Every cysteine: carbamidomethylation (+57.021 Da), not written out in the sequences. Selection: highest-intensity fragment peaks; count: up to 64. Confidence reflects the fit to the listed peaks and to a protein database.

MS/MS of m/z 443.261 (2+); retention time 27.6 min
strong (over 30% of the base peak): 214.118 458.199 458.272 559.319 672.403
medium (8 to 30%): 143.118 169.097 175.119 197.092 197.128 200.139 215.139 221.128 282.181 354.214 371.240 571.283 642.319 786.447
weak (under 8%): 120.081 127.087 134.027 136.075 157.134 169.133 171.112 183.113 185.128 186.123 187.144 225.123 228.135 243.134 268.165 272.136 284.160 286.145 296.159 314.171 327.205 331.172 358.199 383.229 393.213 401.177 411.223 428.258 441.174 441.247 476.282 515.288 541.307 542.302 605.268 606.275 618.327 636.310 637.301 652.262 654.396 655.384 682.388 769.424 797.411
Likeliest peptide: VNITSPVR (high, 99%)
Mods: none
Theoretical neutral mass: 884.5080 Da
Stretches of unproven order: P6-V7
Fragment assignments: 169.133: PV-CO internal, 175.119: y1, 186.123: a2, 187.144: IT-CO internal, 197.092: b2-NH3, 197.128: PV internal, 200.139: NI-CO internal, 214.118: b2, 215.139: IT internal, 221.128: y4-NH3^2, 228.135: NI internal, 284.160: SPV internal, 327.205: b3, 354.214: y3-NH3, 371.240: y3, 411.223: b4-NH3, 441.247: y4-NH3, 458.272: y4, 515.288: b5, 541.307: y5-H2O, 559.319: y5, 654.396: y6-H2O, 672.403: y6, 769.424: y7-NH3, 786.447: y7

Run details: Sample conditions: run type: standard. These are HCD spectra. The sample consists of synthetic peptides.